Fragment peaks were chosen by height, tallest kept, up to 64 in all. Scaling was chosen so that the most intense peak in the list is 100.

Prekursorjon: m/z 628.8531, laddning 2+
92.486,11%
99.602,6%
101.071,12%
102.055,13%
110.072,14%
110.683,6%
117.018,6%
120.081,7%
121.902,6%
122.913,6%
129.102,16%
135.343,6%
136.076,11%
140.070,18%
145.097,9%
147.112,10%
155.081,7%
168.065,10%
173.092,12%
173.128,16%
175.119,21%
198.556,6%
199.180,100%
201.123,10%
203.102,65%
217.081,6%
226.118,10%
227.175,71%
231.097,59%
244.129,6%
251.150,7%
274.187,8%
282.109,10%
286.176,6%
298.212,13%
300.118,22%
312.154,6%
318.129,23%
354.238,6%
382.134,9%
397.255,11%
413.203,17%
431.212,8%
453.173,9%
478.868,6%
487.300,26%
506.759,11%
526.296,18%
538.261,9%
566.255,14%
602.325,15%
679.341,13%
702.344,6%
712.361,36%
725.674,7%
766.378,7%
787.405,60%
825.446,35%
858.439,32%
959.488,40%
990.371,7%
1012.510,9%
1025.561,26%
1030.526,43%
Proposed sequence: LLATAGQDNVVR
Confidence: 99%
Formula: C53H93N17O18; Theoretical neutral mass: 1255.6884 Da; Share of listed intensity explained: 45%; Protein match: WD repeat-containing protein 44 (wdr44, A0A8C4DL46); Position in protein: 518-529; Measured neutral mass: 1255.692 Da; Order not fixed by the main ion series: G6-Q7, N9-V10
Fragment assignments: 101.071 is Q immonium, 145.097 is internal AT-CO, 155.081 is internal AT-H2O, 173.092 is internal AT, 175.119 is y1, 199.180 is a2, 226.118 is internal ATA-H2O, 227.175 is b2, 244.129 is internal ATA, 274.187 is y2, 286.176 is internal LAT, 298.212 is b3, 487.300 is y4, 506.759 is y10-H2O++, 602.325 is y5, 787.405 is y7, 858.439 is y8, 959.488 is y9, 1012.510 is y10-H2O, 1030.526 is y10

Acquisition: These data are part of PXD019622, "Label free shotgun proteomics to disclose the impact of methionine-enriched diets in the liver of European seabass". This one is from Dicentrarchus labrax. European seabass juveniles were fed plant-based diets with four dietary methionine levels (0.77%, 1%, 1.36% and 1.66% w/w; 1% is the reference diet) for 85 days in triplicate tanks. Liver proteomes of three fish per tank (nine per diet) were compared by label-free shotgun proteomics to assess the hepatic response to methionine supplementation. Recorded for this sample: material: liver; time: 85 days of feeding. The proteins had been digested by trypsin. Note that the instrument was Q Exactive.